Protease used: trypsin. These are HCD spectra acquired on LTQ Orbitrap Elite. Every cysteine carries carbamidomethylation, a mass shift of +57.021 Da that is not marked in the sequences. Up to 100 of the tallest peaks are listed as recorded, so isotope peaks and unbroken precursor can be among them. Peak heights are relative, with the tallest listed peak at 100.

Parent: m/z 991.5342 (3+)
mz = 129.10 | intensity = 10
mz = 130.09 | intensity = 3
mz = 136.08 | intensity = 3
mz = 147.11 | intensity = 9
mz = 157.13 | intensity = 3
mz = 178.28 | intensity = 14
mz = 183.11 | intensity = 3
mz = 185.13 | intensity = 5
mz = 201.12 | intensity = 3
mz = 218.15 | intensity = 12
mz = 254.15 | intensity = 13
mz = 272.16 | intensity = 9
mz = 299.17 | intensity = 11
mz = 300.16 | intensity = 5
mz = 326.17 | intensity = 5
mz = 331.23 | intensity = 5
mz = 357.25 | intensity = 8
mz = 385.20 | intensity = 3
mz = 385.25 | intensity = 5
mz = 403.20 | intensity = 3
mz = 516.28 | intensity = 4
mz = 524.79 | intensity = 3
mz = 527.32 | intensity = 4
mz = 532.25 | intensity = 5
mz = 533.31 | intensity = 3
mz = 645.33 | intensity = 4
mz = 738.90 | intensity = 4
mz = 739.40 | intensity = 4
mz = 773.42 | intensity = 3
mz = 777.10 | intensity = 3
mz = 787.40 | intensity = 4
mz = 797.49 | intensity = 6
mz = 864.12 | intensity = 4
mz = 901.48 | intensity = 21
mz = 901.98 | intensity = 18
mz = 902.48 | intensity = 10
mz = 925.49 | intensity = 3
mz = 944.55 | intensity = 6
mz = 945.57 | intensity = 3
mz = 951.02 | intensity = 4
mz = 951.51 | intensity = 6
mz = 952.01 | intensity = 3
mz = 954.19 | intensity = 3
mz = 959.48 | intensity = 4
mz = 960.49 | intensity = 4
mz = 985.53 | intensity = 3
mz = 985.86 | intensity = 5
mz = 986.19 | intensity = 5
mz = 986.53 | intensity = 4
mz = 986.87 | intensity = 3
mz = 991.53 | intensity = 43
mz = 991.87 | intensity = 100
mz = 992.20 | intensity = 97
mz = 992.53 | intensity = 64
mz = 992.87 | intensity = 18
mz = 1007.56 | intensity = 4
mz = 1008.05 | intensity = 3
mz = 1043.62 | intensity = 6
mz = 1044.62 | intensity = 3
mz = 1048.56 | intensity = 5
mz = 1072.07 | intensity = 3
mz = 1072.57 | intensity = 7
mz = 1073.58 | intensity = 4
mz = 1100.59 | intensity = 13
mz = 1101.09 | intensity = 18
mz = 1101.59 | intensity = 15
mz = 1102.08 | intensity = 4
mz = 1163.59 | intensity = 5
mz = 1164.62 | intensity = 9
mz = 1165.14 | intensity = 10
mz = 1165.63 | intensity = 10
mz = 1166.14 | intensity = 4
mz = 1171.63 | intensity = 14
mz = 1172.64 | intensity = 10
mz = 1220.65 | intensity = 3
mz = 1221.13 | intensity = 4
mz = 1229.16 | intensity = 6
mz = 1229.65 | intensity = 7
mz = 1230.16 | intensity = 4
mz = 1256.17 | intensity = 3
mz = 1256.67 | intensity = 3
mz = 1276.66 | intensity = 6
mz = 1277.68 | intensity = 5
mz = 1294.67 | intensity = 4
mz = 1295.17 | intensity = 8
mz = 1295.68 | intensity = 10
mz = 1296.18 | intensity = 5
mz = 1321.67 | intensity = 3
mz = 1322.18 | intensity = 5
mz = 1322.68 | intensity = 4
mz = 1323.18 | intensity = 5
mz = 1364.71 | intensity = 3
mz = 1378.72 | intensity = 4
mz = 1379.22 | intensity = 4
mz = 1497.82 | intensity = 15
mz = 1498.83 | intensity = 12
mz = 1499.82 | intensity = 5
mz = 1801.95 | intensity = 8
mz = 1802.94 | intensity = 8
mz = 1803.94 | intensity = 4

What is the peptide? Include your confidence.
LSAIMEKGELVPLDTVLDMLRDAMLAK
Certainty: 99%

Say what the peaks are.
precursor^3+i: 991.87
precursor^3+2i: 992.20
precursor^3+3i: 992.53
precursor^3: 991.53
y16^2: 901.48
y20^2+i: 1101.09
y16^2+i: 901.98
y20^2+2i: 1101.59
b11: 1171.63
y20^2: 1100.59
b3-H2O: 254.15
y2: 218.15
y1-H2O: 129.10
y16^2+2i: 902.48
b11+i: 1172.64
y23^2+2i: 1295.68
y21^2: 1164.62
b3: 272.16
y1: 147.11
a4: 357.25
y16+i: 1802.94
y16: 1801.95
y23^2+i: 1295.17
b10: 1072.57
y22^2+i: 1229.65
y17^2+i: 951.51
y11: 1276.66
y22^2: 1229.16
int PLD: 326.17
y23^2+3i: 1296.18
y11+i: 1277.68
int GEL: 300.16
precursor-H2O^3+2i: 986.19
y10: 1163.59
precursor-H2O^3+i: 985.86
y3: 331.23
y9: 1048.56
b4: 385.25
y16+2i: 1803.94
b5: 516.28
y18^2: 1007.56
y13^2+i: 739.40
y22^2+2i: 1230.16
y23^2: 1294.67
precursor-H2O^3+3i: 986.53
b10+i: 1073.58
b6: 645.33
b9: 959.48
b9+i: 960.49
y17^2: 951.02
y13^2: 738.90
y5: 533.31
b2: 201.12
y19^2: 1072.07
b24^2: 1321.67
y1-NH3: 130.09
b22^2: 1220.65
y9^2: 524.79
precursor-H2O^3: 985.53
b23^2: 1256.17
b7: 773.42
y18^2+i: 1008.05
b23^2+i: 1256.67
y17^2+2i: 952.01
b2-H2O: 183.11
Likely co-fragmented peptide: AINWPEDIVFPALDILR [z=2] - b2 185.13, b3 299.17, y7 797.49, y8 944.55, y9 1043.62, y13 1497.82